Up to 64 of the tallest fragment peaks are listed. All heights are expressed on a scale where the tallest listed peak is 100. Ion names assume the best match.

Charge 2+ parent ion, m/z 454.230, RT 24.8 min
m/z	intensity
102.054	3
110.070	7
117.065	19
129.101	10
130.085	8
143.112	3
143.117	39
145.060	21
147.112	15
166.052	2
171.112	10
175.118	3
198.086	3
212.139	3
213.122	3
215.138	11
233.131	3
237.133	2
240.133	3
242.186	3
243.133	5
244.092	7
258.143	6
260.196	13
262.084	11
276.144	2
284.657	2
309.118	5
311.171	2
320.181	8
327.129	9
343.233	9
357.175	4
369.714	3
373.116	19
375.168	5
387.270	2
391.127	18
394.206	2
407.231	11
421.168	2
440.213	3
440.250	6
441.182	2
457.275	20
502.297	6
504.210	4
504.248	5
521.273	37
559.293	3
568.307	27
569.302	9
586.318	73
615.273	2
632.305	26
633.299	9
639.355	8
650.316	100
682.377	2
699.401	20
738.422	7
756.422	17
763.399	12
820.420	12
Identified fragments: 147.112 y1; 260.196 y2; 407.231 y3; 521.273 y4; 650.316 y5; 763.399 y6; 820.420 y7; 145.060 b2; 258.143 b3; 129.101 y1-H2O; 130.085 y1-NH3; 242.186 y2-H2O; 343.233 y3-CH4SO; 457.275 y4-CH4SO; 504.248 y4-NH3; 586.318 y5-CH4SO; 632.305 y5-H2O; 699.401 y6-CH4SO; 756.422 y7-CH4SO; 240.133 b3-H2O; 117.065 a2; 215.138 int. IE-CO; 243.133 int. IE; 244.092 int. EN; 262.084 int. NM(+15.99); 357.175 int. IEN; 373.116 int. ENM(+15.99)-H2O; 375.168 int. NM(+15.99)L; 391.127 int. ENM(+15.99); 504.210 int. IENM(+15.99); 102.054 immonium E
Interpretation: SGIENM(+15.99)LK
Posterior probability: 99%
Modified residues: oxidation on M6 | Elemental formula: C37H66N10O14S | Bonds covered: 7 of 7 | From protein: Nitrogen-fixing NifU domain protein (Fjoh_1676, A5FJB7) | Protein positions: 277-284 | Protein's organism: Flavobacterium johnsoniae | Neutral mass: 906.445 Da | Order not fixed by the main ion series: none
Likely co-fragmented peptide: AVVHDVLR [z=2] - 171.112 b2; 175.118 y1; 387.270 y3; 502.297 y4; 639.355 y5; 738.422 y6

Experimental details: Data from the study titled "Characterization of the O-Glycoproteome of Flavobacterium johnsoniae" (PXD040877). Origin (species): Flavobacterium johnsoniae UW101. Recorded for this sample: strain: UW101; extract: SDS-PAGE gel bands, trypsin digest. Proteins were proteolysed with trypsin. The data come from Orbitrap Fusion Lumos.